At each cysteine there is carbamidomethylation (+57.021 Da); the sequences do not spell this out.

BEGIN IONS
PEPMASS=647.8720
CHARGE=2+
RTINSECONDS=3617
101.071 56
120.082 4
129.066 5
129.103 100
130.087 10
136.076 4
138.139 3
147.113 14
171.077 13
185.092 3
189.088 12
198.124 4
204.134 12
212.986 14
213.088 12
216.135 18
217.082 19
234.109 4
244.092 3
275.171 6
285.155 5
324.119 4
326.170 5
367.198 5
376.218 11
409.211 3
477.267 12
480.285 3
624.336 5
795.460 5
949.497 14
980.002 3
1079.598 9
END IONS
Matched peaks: 147.113: y1 +K, 367.198: y3 +GY, 480.285: y4 +L, 795.460: y7 +LTT, 216.135: b2 +SK, 129.103: y1-18, 130.087: y1-17, 198.124: b2-18, 136.076: Y immonium
Candidate: SKNGLLTTLGYK - 0.90
PTMs: none
Formula: C58H99N15O18
Theoretical neutral mass: 1293.7293 Da
Precursor mass error: +0.2 ppm
Explained intensity: 41%
Bond coverage: 5 of 11
Observed mass: 1293.729 Da
Further peaks fit a co-eluting peptide: TDQPDLFTTAGK, charge 2, m/z 647.32; its peaks: 204.134: y2, 217.082: b2, 275.171: y3, 376.218: y4, 477.267: y5, 624.336: y6, 949.497: y9

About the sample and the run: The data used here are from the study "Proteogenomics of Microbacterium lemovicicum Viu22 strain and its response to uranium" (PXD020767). The sample under study is from Microbacterium sp. LEw-1055. The proteins were cleaved with trypsin. These spectra were measured on Q Exactive HF.